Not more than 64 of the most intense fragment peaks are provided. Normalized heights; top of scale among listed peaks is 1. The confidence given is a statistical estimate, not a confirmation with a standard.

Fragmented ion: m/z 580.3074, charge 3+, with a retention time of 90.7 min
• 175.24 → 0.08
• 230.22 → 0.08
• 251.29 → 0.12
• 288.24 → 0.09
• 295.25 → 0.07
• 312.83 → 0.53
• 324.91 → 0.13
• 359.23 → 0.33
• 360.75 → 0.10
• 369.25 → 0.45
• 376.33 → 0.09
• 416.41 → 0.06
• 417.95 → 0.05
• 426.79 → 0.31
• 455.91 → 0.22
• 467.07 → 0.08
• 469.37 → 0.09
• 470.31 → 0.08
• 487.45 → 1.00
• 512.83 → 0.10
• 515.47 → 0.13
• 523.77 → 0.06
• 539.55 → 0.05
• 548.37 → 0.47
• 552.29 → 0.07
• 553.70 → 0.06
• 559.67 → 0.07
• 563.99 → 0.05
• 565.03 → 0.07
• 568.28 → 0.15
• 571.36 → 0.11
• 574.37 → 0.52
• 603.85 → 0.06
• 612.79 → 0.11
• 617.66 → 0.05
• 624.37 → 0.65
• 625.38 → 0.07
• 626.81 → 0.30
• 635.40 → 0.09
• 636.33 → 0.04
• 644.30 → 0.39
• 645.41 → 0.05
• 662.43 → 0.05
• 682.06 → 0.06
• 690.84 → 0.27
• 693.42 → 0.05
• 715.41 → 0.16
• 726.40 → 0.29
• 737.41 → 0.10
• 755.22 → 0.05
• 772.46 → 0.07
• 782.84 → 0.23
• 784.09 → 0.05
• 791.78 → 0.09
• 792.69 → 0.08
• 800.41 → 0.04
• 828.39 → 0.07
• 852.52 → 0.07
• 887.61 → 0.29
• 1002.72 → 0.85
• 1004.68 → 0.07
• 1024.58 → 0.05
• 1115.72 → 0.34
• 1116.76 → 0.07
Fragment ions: y1 = 175.24 | y2 = 288.24 | y3 = 359.23 | y4 = 487.45 | y5 = 624.37 | y5++ = 312.83 | y6 = 737.41 | y6++ = 369.25 | y7 = 852.52 | y7++ = 426.79 | y9 = 1024.58 | y9++ = 512.83 | y10++ = 548.37 | y11++ = 612.79 | y12++ = 662.43 | b1 = 416.41 | b2 = 515.47 | b3 = 644.30 | b4 = 715.41 | b5 = 772.46 | b6 = 887.61 | b7 = 1002.72 | b8 = 1115.72 | b9++ = 626.81 | b10++ = 690.84 | b11++ = 726.40 | b12++ = 782.84 | y4-H2O = 469.37 | y7-H2O++ = 417.95 | y10-H2O++ = 539.55 | b10-H2O++ = 682.06 | p-H2O+++ = 574.37 | y5 isotope = 625.38 | b3 isotope = 645.41 | b8 isotope = 1116.76
Rank 1: (tmt)-WVEAGDDLHQALR (0.99)
Modified residues: a TMT 6/10/11-plex tag on the N-terminus; Molecular formula: C74[13C]4H120N21[15N]O23; Calculated monoisotopic mass: 1737.9001 Da; Explained intensity: 79%; Bond coverage: 12 of 12; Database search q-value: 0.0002; Protein: Mitochondrial import receptor subunit TOM34 (PAPYR_3291, A0ABQ8UN85); Protein's organism: Paratrimastix pyriformis

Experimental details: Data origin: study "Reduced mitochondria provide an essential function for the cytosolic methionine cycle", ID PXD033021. Sample origin: Paratrimastix pyriformis. The sample: material: cells; tmt channels: differential centrifugation subcellular fractions (LOPIT). Proteolysis was carried out with trypsin. How were the spectra acquired? On Orbitrap Fusion, using CID. Fragment masses are of low resolution, good to about 0.5 m/z.